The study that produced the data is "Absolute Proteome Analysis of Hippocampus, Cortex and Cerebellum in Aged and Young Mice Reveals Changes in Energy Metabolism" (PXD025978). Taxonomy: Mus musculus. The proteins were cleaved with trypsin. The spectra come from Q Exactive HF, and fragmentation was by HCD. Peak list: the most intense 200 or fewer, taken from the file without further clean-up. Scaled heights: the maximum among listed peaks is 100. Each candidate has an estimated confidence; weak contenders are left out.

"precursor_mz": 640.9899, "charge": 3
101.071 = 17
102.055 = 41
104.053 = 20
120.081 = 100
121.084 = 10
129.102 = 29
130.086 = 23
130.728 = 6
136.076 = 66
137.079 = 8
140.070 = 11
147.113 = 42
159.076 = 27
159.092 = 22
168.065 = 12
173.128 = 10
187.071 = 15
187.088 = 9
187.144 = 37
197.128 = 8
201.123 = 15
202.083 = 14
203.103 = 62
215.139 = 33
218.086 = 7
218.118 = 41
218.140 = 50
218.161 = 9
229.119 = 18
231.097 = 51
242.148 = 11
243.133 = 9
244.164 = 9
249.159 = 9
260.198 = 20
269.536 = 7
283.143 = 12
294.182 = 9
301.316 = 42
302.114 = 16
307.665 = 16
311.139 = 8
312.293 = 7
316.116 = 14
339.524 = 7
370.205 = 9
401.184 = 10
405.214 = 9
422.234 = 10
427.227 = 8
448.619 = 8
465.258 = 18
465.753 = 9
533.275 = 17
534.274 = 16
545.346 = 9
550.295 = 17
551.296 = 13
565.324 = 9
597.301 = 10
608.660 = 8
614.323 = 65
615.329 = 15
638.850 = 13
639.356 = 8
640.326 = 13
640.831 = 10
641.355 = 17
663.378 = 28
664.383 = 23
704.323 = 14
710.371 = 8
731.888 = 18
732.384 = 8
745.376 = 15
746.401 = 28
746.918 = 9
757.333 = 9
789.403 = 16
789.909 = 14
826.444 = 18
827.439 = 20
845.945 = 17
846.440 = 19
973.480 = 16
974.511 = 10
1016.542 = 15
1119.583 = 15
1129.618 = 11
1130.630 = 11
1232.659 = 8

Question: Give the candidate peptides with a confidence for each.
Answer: TELDWFLQDLDREIK
Certainty: 90%
Other contenders: none

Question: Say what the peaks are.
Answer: 101.071 (Imm-Q), 102.055 (Imm-E), 120.081 (Imm-F), 121.084 (Imm-F+i), 129.102 (y(1)-H2O), 130.086 (y(1)-NH3), 147.113 (y(1)), 159.092 (Imm-W), 203.103 (a(2)), 231.097 (b(2)), 260.198 (y(2)), 545.346 (y(4)), 638.850 (y(10)^2), 639.356 (y(10)^2+i), 731.888 (y(11)^2), 732.384 (y(11)^2+i), 789.403 (y(12)^2), 789.909 (y(12)^2+i), 845.945 (y(13)^2), 846.440 (y(13)^2+i), 1016.542 (y(8)), 1129.618 (y(9)), 1130.630 (y(9)+i)

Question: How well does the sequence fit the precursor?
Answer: Calculated m/z 640.9949 implies an error of -7.8 ppm.

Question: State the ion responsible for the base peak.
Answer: That's Imm-F at m/z 120.081, in other words the immonium ion of phenylalanine.